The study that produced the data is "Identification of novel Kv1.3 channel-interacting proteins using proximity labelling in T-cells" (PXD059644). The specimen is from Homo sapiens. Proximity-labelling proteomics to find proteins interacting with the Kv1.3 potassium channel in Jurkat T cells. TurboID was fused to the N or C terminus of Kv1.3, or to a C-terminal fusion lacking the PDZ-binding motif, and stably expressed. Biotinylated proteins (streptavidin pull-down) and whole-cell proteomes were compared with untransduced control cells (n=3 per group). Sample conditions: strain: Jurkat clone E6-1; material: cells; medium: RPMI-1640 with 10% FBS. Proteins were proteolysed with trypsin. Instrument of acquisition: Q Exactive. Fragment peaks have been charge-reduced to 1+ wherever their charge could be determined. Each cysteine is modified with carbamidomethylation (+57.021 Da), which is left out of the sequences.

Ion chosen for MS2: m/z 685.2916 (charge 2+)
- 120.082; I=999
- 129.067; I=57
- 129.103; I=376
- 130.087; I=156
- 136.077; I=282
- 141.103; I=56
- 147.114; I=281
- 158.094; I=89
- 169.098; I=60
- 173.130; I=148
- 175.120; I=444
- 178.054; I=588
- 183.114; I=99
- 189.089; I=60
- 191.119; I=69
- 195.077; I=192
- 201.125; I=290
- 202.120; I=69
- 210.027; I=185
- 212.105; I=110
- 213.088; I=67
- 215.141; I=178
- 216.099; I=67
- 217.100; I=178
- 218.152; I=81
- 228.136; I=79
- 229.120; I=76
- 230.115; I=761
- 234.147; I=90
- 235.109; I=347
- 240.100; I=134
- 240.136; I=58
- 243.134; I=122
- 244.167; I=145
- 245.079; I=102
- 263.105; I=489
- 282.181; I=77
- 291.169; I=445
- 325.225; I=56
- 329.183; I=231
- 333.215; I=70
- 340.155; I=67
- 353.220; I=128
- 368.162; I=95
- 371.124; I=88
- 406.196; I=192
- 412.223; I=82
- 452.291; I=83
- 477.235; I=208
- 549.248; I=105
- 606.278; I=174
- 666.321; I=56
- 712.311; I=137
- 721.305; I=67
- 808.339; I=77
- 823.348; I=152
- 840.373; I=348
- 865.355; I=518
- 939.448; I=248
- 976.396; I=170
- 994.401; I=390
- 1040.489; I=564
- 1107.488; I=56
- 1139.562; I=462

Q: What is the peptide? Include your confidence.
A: FDIEGSDEADGSK
How sure: 99%

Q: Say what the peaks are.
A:
* 120.082 = F immonium
* 129.103 = y1-H2O
* 130.087 = y1-NH3
* 147.114 = y1
* 234.147 = y2
* 235.109 = a2
* 263.105 = b2
* 291.169 = y3
* 406.196 = y4
* 477.235 = y5
* 606.278 = y6
* 721.305 = y7
* 808.339 = y8
* 865.355 = y9
* 976.396 = y10-H2O
* 994.401 = y10
* 1107.488 = y11

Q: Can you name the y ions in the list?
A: y1, y2, y3, y4, y5, y6, y7, y8, y9, y10 and y11.